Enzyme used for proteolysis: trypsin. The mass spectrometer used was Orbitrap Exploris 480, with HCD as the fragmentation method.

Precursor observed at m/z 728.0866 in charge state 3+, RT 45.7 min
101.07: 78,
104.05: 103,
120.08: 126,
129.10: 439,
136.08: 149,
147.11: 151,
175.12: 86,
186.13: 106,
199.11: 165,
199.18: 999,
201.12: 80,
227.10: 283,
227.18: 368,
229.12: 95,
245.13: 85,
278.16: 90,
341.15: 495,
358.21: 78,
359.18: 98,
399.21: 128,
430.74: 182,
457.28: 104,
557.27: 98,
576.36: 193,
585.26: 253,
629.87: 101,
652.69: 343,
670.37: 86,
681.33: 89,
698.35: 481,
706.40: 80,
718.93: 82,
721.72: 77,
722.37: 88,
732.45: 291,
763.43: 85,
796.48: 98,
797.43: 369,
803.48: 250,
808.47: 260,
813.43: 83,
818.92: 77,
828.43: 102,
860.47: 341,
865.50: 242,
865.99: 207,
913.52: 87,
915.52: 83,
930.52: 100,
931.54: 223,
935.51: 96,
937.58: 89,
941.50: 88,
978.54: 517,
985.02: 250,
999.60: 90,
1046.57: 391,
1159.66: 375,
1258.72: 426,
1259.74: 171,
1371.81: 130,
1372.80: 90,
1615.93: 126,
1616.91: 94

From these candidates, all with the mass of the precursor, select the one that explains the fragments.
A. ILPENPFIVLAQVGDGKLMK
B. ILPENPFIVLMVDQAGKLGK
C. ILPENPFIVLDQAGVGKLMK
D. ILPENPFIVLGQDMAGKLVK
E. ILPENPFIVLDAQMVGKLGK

Choose C, ILPENPFIVLDQAGVGKLMK.

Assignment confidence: 0.99
Assigned peaks:
- 101.07: Imm-Q
- 104.05: Imm-M
- 120.08: Imm-F
- 129.10: y1-H2O
- 147.11: y1
- 186.13: GK internal
- 199.11: PE-CO internal
- 199.18: a2
- 201.12: LD-CO internal
- 227.10: PE internal
- 227.18: b2
- 229.12: LD internal
- 245.13: PF internal
- 278.16: y2
- 341.15: PEN internal
- 358.21: y7-NH3(2+)
- 359.18: NPF internal
- 457.28: PFIV internal
- 576.36: y5
- 629.87: y12(2+)
- 652.69: y18(3+)
- 698.35: PENPFI internal
- 732.45: y7
- 803.48: y8
- 808.47: y15(2+)
- 865.50: y16(2+)
- 931.54: y9
- 978.54: y18(2+)
- 1046.57: y10
- 1159.66: y11
- 1258.72: y12
- 1371.81: y13
- 1615.93: y15